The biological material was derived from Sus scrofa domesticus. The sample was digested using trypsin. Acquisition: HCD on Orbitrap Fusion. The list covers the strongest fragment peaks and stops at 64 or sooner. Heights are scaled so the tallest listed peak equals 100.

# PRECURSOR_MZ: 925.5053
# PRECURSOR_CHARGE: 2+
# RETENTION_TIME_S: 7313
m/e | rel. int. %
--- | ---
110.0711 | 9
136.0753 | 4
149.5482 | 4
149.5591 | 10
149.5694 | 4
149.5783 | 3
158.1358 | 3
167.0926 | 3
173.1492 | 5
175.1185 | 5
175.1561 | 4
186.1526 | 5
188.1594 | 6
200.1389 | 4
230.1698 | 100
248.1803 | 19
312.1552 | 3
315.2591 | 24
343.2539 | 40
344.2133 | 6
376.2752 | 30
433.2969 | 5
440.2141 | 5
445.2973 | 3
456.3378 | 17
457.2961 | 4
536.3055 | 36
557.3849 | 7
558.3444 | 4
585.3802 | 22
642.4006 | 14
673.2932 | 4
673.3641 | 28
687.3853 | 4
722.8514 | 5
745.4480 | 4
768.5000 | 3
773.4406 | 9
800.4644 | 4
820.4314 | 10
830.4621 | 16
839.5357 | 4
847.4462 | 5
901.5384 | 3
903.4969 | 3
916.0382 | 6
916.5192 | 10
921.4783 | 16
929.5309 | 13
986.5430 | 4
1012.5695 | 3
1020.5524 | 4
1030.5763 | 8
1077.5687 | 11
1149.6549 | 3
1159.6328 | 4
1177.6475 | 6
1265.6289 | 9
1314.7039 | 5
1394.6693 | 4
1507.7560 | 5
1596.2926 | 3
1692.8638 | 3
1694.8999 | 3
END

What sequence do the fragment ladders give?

Precursor m/z 925.5053, charge 2+, neutral mass 1848.996 Da.

Beginning at water plus a proton (19.018), read the y ions from the C-terminus:
y1 376.2752: +357.2574 = K(+229.16)
y2 536.3055: +160.0303 = C(+57.02)
y3 673.3641: +137.0586 = H
y4 820.4314: +147.0673 = F
y5 921.4783: +101.0469 = T
y6 1020.5524: +99.0741 = V
y7 1077.5687: +57.0163 = G
y9 1265.6289: +188.0602 = a gap (could be G + M, or S + T, in either order)
y10 1394.6693: +129.0404 = E
y11 1507.7560: +113.0867 = L/I
From the last y ion up to MH+: 342.25 = L/I with the terminal +229.16

The b series is read from the N-terminus and starts from a proton (1.007):
b1 343.2539: +342.2466 = L/I with the terminal +229.16
b2 456.3378: +113.0839 = L/I
b3 585.3802: +129.0424 = E
b4 642.4006: +57.0204 = G
b5 773.4406: +131.0400 = M
b6 830.4621: +57.0215 = G
b7 929.5309: +99.0688 = V
b8 1030.5763: +101.0454 = T
b9 1177.6475: +147.0712 = F
b10 1314.7039: +137.0564 = H
Between the last b ion and the whole peptide (MH+ - H2O): 517.29 = a gap (could be C(+57.02) + K(+229.16), in either order)

Spectrum assigned to [TMT6plex]-ILEGMGVTFHC[Carbamidomethyl]K[TMT6plex] (calc. 1849.000 Da). These steps cannot tell L from I.

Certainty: 99%
Fragment matches:
cleaved tag 230.1698
b1 343.2539
y2 536.3055
y1 376.2752
y3 673.3641
a1 315.2591
b3 585.3802
b2 456.3378
b6 830.4621
y5 921.4783
b4 642.4006
b7 929.5309
y7 1077.5687
y4 820.4314
b5 773.4406
y9 1265.6289
H immonium 110.0711
b8 1030.5763
a3 557.3849
b9 1177.6475
y11 1507.7560
b10 1314.7039
y10 1394.6693
b9-H2O 1159.6328
a5 745.4480
y6 1020.5524
b8-H2O 1012.5695
a7 901.5384
a9 1149.6549